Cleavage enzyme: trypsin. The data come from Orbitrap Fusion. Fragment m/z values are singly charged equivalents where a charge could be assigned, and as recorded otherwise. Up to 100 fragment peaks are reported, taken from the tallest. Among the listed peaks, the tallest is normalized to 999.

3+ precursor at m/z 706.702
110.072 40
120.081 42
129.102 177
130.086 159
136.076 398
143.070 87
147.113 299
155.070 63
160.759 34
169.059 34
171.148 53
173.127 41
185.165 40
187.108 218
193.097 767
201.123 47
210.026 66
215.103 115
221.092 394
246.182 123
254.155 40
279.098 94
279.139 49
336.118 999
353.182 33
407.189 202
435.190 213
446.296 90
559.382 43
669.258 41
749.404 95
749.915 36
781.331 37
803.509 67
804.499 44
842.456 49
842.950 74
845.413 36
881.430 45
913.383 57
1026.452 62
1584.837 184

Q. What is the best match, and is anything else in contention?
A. GYDVVSGGTDNHLMLISLVK, probability 0.99

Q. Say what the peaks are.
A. imm. H = 110.072, y1-H2O = 129.102, y1-NH3 = 130.086, imm. Y = 136.076, y1 = 147.113, IS-CO internal = 173.127, VS internal = 187.108, a2 = 193.097, IS internal = 201.123, DV internal = 215.103, b2 = 221.092, y2 = 246.182, YD internal = 279.098, b3 = 336.118, b4 = 435.190, y4 = 446.296, y5 = 559.382, y14^2 = 749.404, y7 = 803.509, y16^2 = 842.456, y15 = 1584.837

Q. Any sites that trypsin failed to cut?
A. Count: 0.

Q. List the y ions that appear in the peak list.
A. y1, y2, y4, y5, y7, y14, y15 and y16.

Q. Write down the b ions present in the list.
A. b2, b3 and b4.

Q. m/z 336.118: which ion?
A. Peak m/z 336.118 -> b3: the first 3 residues (GYD), charge 1+.